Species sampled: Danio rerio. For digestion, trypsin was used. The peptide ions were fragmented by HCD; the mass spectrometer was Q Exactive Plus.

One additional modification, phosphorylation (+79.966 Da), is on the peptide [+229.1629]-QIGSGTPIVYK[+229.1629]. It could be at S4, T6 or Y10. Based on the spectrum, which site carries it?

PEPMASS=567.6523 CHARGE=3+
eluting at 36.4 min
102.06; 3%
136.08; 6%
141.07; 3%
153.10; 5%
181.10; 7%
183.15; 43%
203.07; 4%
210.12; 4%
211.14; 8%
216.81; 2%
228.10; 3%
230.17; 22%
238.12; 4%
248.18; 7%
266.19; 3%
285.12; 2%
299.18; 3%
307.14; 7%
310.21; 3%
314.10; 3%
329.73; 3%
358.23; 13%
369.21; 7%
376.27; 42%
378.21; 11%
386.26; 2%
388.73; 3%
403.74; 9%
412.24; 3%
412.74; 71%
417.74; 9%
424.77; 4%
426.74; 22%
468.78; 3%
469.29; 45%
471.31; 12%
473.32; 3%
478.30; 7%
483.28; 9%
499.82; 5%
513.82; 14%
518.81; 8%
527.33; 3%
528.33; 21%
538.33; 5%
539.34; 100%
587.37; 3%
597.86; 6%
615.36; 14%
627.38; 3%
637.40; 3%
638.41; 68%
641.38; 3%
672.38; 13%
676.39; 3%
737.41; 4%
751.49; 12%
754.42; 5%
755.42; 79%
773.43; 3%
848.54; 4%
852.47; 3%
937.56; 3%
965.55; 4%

A modification at T6 accounts for b4 at 615.36 and b5 at 672.38, whereas one at S4 does not. What is seen for y2 at 539.34, y3 at 638.41 and y4 at 751.49 fits T6 and does not fit Y10. So it is T6: [+229.1629]-QIGSGT[+79.9663]PIVYK[+229.1629].

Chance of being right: 99%
Interpreted peaks: immonium Y = 136.08 | PI-CO internal = 183.15 | PI internal = 211.14 | intact tag = 230.17 | PIV internal = 310.21 | b1 = 358.23 | y1 = 376.27 | y5²⁺ = 424.77 | b2 = 471.31 | b3 = 528.33 | y2 = 539.34 | a4 = 587.37 | b4 = 615.36 | y3 = 638.41 | b5 = 672.38 | y4 = 751.49 | b6-H3PO4 = 755.42 | y5 = 848.54 | b7-H3PO4 = 852.47 | b8-H3PO4 = 965.55